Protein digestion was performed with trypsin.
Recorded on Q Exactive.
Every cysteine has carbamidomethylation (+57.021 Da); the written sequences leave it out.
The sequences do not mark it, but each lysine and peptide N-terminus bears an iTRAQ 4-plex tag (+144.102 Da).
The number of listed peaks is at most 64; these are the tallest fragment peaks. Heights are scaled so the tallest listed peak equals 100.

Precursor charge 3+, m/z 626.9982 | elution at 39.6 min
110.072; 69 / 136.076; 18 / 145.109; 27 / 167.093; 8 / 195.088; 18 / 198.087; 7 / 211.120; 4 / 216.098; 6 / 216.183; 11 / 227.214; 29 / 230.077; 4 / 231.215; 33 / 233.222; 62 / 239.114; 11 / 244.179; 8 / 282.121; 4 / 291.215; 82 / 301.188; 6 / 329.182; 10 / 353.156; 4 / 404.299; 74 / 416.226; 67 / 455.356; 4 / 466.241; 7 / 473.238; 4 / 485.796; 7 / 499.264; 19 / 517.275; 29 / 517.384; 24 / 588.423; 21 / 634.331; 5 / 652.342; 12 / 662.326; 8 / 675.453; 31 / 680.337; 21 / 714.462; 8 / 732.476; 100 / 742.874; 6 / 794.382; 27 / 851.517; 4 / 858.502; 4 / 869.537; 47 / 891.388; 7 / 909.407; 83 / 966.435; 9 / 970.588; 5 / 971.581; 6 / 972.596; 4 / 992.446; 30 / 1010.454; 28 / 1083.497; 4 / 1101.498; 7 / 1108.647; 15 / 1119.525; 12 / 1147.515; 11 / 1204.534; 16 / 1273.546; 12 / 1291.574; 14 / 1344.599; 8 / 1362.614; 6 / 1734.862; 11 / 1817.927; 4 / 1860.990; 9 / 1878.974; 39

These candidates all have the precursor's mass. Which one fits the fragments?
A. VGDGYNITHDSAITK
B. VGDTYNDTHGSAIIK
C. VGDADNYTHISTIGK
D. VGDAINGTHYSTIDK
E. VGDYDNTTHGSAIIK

Answer B: VGDTYNDTHGSAIIK. The counts of b and y ions that match are 3 for A, 20 for B, 3 for C, 3 for D and 17 for E.

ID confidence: near certain
What each peak is: y1+ +K = 291.215 | y2+ +I = 404.299 | y3+ +I = 517.384 | y4+ +A = 588.423 | y5+ +S = 675.453 | y6+ +G = 732.476 | y7+ +H = 869.537 | y8+ +T = 970.588 | y8++ = 485.796 | b1+ +V = 244.179 | b3+ +GD = 416.226 | b4+ +T = 517.275 | b5+ +Y = 680.337 | b6+ +N = 794.382 | b7+ +D = 909.407 | b8+ +T = 1010.454 | b9+ +H = 1147.515 | b10+ +G = 1204.534 | b11+ +S = 1291.574 | b12+ +A = 1362.614 | y6-H2O+ = 714.462 | y7-H2O+ = 851.517 | b4-H2O+ = 499.264 | b5-H2O+ = 662.326 | b8-H2O+ = 992.446 | b11-H2O+ = 1273.546 | b12-H2O+ = 1344.599 | a1+ = 216.183 | a5+ = 652.342 | a9+ = 1119.525 | parent+ = 1878.974 | int(HG-CO) = 167.093 | int(HG) = 195.088 | int(GSA-H2O) = 198.087 | int(TH-CO) = 211.120 | int(GSA) = 216.098 | int(ND) = 230.077 | int(TH) = 239.114 | int(HGS) = 282.121 | int(GSAI) = 329.182 | int(HGSA) = 353.156 | immonium H = 110.072 | immonium Y = 136.076 | cleaved tag = 145.109